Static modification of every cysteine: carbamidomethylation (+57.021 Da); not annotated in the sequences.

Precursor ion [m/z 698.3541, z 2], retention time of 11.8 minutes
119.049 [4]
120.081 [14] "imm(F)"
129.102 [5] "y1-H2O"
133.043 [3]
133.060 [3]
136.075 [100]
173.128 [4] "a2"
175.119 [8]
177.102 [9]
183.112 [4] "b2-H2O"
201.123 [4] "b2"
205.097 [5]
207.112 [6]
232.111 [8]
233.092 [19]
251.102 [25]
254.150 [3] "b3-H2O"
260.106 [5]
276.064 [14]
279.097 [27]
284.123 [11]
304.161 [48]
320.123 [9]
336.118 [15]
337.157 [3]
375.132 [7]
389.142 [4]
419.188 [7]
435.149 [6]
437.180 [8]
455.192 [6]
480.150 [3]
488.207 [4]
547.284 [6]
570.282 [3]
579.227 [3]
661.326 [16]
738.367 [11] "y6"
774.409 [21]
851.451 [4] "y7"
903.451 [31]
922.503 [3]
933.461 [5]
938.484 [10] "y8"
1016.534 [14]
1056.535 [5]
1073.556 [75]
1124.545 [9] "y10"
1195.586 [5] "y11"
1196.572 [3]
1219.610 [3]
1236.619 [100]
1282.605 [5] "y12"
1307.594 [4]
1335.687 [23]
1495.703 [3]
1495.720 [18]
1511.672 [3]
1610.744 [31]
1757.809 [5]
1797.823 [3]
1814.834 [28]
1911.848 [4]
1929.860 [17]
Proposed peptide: LSAGESISLDEFK (confidence 90%)
Molecular formula: C61H98N14O23; Theoretical neutral mass: 1394.6929 Da; Bonds covered: 6 of 12; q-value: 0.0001; Order not fixed by the main ion series: G4-E5, S8-K13
Probably mixed in: YDGFDCVYGLELNKDER (3+), giving 175.119 is y1 | 279.097 is b2 | 304.161 is y2 | 336.118 is b3 | 419.188 is y3 | 547.284 is y4 | 661.326 is y5 | 774.409 is y6 | 903.451 is y7 | 1016.534 is y8 | 1073.556 is y9 | 1236.619 is y10 | 1335.687 is y11 | 1495.720 is y12 | 1610.744 is y13 | 1757.809 is y14 | 1814.834 is y15 | 1929.860 is y16

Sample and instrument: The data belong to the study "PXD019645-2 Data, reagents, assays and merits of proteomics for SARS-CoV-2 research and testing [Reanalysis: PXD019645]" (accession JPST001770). Digestion protease: trypsin. Measured on Orbitrap Fusion Lumos.